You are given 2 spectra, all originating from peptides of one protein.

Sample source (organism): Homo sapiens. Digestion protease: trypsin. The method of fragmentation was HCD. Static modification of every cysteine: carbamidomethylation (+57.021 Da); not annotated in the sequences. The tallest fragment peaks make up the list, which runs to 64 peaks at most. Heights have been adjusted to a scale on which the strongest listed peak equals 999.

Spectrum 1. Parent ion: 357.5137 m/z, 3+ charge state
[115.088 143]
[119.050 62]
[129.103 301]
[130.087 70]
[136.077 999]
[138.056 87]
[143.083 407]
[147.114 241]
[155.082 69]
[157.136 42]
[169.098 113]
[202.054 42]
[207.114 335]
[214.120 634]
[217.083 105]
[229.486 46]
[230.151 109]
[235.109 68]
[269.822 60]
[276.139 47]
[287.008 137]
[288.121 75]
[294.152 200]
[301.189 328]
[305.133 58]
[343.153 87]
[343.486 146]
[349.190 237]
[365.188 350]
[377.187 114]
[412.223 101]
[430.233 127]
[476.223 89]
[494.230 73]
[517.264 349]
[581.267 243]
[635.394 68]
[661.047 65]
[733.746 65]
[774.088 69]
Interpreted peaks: y1 (147.114) | y2 (294.152) | y3 (365.188) | y4 (494.230) | y5 (581.267) | b2 (143.083) | b3 (214.120) | b4 (377.187) | y1-H2O (129.103) | y1-NH3 (130.087) | y2-CH4SO (230.151) | y2-H2O (276.139) | y3-CH4SO (301.189) | y4-CH4SO (430.233) | y4-H2O (476.223) | y5-CH4SO (517.264) | a2 (115.088) | a4 (349.190) | int(AY-CO) (207.114) | int(SE) (217.083) | int(AY) (235.109) | int(SEA) (288.121) | immonium Y (136.077)
Potential peptides:
* AAAYLSEAM(+15.99)K | confident

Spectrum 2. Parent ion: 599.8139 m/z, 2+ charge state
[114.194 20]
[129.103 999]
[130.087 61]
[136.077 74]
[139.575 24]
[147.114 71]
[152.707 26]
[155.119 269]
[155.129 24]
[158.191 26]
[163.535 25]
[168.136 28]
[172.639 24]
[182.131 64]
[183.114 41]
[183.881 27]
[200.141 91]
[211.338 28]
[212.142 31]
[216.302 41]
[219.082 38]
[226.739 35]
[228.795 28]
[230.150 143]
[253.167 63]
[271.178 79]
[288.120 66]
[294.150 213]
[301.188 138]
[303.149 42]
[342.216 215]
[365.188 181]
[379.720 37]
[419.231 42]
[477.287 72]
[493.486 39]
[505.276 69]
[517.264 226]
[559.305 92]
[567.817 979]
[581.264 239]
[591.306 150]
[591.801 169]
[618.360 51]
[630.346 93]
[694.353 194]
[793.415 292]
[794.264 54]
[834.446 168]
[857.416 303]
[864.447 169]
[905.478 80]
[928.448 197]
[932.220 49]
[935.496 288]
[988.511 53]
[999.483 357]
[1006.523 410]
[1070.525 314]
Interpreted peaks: y1 (147.114) | y2 (294.150) | y3 (365.188) | y5 (581.264) | y6 (694.353) | y7 (857.416) | y8 (928.448) | y9 (999.483) | y10 (1070.525) | b2 (200.141) | b3 (271.178) | b4 (342.216) | b5 (505.276) | b6 (618.360) | b8 (834.446) | b9 (905.478) | y1-H2O (129.103) | y1-NH3 (130.087) | y2-CH4SO (230.150) | y3-CH4SO (301.188) | y5-CH4SO (517.264) | y6-CH4SO (630.346) | y7-CH4SO (793.415) | y8-CH4SO (864.447) | y10-CH4SO (1006.523) | b2-H2O (182.131) | b2-NH3 (183.114) | b3-H2O (253.167) | b10-CH4SO (988.511) | a5 (477.287) | p-CH4SO++ (567.817) | p-NH3++ (591.306) | int(SEA) (288.120) | int(AAYL) (419.231) | immonium Y (136.077)
Potential peptides:
* KAAAYLSEAM(+15.99)K | confident

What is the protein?
Nuclear receptor-binding factor 2 (NRBF2, Q96F24).

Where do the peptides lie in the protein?
KAAAYLSEAMK (36-46), AAAYLSEAMK (37-46).

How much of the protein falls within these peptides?
11 of 287 residues, which is 4%.